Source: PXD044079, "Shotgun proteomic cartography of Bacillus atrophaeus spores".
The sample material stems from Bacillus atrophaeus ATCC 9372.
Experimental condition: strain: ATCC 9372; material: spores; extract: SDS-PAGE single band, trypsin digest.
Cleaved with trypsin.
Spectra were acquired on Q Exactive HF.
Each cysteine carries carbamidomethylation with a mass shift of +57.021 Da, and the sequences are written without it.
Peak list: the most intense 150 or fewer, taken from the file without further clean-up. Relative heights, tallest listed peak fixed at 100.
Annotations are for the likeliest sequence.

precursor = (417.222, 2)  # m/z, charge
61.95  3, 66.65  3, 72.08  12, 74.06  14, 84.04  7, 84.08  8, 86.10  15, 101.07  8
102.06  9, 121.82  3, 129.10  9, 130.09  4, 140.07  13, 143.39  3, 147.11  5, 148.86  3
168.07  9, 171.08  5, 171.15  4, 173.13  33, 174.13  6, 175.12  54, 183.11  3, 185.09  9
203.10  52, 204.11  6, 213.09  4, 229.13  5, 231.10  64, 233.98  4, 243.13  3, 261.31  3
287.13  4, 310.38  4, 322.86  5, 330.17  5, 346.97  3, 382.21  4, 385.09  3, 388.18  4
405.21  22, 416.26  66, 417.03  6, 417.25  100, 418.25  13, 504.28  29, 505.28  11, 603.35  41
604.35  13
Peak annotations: 231.10: b2 | 175.12: y1 | 203.10: a2 | 603.35: y5 | 504.28: y4 | 405.21: y3 | 74.06: a1 | 604.35: y5 M+1 | 72.08: imm. V | 505.28: y4 M+1 | 102.06: imm. E | 84.04: imm. E-18 | 204.11: a2 M+1 | 330.17: b3 | 213.09: b2-18 | 388.18: y3-17 | 287.13: y2-17
Putative peptide: TEVVTER
Probability: 95%
Mods: none
Share of listed intensity explained: 49%
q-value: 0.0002
Source protein: Spore coat protein E (BATR1942_06320, A0ABM5LWF3)
Position in protein: 74-80
Observed mass: 832.429 Da
Order not shown by the fragments: T1-E2, T5-E6